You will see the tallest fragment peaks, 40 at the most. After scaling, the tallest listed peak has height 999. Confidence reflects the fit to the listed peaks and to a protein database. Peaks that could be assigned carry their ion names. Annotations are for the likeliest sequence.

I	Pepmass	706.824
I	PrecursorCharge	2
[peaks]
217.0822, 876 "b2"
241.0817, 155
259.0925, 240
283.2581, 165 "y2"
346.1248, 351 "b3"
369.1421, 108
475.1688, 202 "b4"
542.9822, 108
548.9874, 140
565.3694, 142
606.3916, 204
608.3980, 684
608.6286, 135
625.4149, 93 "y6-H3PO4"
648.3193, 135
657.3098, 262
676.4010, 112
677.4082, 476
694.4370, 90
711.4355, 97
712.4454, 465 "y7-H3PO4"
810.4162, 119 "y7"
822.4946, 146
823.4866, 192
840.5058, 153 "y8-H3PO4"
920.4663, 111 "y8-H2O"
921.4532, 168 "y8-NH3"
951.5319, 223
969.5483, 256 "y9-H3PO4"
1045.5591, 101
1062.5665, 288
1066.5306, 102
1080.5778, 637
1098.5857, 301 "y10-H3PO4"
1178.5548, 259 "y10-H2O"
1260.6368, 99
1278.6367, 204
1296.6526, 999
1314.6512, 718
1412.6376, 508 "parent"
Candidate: SEEEQSS(+79.97)SSVK(+4.03)K(+4.03) (35%); else SEEEQSSS(+79.97)SVK(+4.03)K(+4.03) (30%); else SEEEQSSSS(+79.97)VK(+4.03)K(+4.03) (25%)
Positional isomers that this scan does not fully resolve.
Protein match: Heterogeneous nuclear ribonucleoproteins C1/C2 (HNRNPC, P07910) | Organism: Homo sapiens

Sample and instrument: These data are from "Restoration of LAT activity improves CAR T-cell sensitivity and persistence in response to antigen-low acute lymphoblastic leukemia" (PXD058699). The origin of the sample is Homo sapiens. Enzyme used for proteolysis: trypsin. Note that the instrument was Q Exactive HF-X. Note that fragments of known charge are reported as if singly charged.